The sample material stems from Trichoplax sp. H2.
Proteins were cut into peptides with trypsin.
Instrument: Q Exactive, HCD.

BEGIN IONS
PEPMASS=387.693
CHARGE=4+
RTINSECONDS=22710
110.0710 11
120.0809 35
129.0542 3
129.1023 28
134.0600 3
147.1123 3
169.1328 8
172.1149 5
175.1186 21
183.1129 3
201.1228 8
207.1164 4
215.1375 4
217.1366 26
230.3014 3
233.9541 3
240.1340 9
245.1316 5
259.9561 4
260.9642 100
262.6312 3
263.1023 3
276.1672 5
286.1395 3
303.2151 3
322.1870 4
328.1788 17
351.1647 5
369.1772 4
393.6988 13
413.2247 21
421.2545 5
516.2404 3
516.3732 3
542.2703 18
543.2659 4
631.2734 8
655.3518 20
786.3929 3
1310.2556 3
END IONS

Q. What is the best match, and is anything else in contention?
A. EKEFDIMLEHTR
Estimated probability: 99%

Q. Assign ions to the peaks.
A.
immonium H	110.07
immonium F	120.08
y1	175.12
y3²⁺	207.12
internal-IM-CO	217.14
b2-H2O	240.13
internal-IM	245.13
y4-H2O²⁺	262.63
internal-FD	263.10
y2	276.17
y5²⁺	328.18
b3-H2O	369.18
y6²⁺	393.70
y3	413.22
b4-H2O	516.24
y4	542.27
b5-H2O	631.27
y5	655.35
y6	786.39

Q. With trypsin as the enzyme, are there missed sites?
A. Missed cleavage count: 1; located after K2.

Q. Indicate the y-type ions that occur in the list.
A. y1, y2, y3, y4, y5 and y6.

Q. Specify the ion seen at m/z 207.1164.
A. m/z 207.1164 represents y3²⁺, namely the last 3 residues (HTR), charge 2+.

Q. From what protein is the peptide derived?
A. Coatomer subunit epsilon (TRIADDRAFT_37307, B3RR57, Trichoplax adhaerens), residues 284 to 295.